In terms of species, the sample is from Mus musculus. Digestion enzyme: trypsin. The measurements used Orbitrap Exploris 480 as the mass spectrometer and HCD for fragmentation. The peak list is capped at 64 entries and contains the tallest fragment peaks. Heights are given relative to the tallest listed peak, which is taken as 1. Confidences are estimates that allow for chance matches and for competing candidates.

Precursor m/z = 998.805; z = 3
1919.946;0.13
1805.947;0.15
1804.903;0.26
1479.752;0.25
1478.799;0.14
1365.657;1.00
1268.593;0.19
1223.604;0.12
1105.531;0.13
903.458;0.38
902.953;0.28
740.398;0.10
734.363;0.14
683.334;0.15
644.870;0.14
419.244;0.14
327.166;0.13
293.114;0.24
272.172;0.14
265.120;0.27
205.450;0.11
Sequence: YEGNSYTFIDPTQLPYNEKWEFPR
Reliability: 90%
Elemental formula: C140H192N32O42
Calculated monoisotopic mass: 2993.3872 Da
Backbone bonds with an ion: 9 of 23
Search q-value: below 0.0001
Protein match: Macrophage colony-stimulating factor 1 receptor (Csf1r, P09581)
Protein positions: 554-577
Species: Mus musculus
Observed mass: 2993.393 Da
Peaks accounted for: y(2) (272.172), y(3) (419.244), y(5) (734.363), y(8) (1105.531), y(9) (1268.593), y(10) (1365.657), y(10)++ (683.334), y(14) (1804.903), y(14)++ (902.953), y(15) (1919.946), b(2) (293.114), a(2) (265.120), internal-PTQ (327.166), y(14)++ iso1 (903.458)